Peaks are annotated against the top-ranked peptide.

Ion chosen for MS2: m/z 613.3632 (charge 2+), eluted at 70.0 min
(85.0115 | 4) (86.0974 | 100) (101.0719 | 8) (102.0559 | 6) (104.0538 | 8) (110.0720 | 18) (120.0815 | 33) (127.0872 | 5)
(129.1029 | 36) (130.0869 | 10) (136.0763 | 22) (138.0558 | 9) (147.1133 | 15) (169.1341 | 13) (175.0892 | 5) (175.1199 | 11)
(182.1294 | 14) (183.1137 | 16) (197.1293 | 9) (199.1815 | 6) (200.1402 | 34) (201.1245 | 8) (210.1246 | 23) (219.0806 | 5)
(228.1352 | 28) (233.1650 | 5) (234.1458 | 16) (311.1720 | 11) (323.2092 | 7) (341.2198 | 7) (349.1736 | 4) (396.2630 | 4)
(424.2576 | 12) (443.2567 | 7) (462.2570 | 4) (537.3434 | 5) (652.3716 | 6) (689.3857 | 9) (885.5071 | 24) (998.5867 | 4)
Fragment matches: 147.1133 (y1 +K); 234.1458 (y2 +S); 349.1736 (y3 +D); 462.2570 (y4 +L); 689.3857 (y6 +NL); 885.5071 (y8 +PV); 443.2567 (y8^2); 998.5867 (y9 +I); 228.1352 (b2 +QV); 341.2198 (b3 +I); 537.3434 (b5 +PV); 129.1029 (y1-18); 130.0869 (y1-17); 210.1246 (b2-18); 323.2092 (b3-18); 101.0719 (a1); 200.1402 (a2); 169.1341 (PV-28 internal); 197.1293 (PV internal); 311.1720 (PVN internal); 424.2576 (IPVN internal); 652.3716 (PVNLLD internal); 86.0974 (imm. L/I)
Possible sequences:
- QVIPVNLLDSK: firm
Monoisotopic mass: 1224.7078 Da | Precursor error: +3.3 ppm | Share of listed intensity explained: 69% | Bond coverage: 7 of 10 | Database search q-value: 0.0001 | From protein: S-adenosylmethionine synthase (metK, Q1PUK4) | Residues: 213-223 | Protein's organism: Kuenenia stuttgartiensis | Neutral mass: 1224.712 Da | Order taken from the database: Q1-V2, P4-V5, N6-L7

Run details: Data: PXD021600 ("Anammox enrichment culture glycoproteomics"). Species in the dataset: Candidatus Kuenenia stuttgartensis and Candidatus Brocadia sapporoensis. Sample details: material: enrichment culture biomass. Enzyme used for proteolysis: trypsin. Spectra were acquired by HCD fragmentation; the instrument was Q Exactive.